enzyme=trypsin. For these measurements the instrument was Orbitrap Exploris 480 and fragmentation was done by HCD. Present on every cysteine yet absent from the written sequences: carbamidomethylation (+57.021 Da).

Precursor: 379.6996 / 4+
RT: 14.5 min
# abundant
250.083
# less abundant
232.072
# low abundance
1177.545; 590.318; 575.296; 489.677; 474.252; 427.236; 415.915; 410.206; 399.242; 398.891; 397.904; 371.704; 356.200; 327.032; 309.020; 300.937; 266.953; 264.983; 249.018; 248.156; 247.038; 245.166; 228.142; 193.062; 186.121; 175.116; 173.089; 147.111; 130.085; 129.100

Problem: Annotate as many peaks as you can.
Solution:
147.11: y1 +K
248.16: y2 +T
474.25: y4 +PE
575.30: y5 +T
228.14: b2 +RA
356.20: b3 +Q
427.24: b4 +A
129.10: y1-H2O
130.09: y1-NH3
371.70: y7-H2O++
410.21: b4-NH3
399.24: a4

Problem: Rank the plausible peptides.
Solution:
* RAQAEAEGKTPETK	0.99

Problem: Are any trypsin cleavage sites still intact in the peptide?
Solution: Missed cleavages: 2; C-terminal to R1 and K9.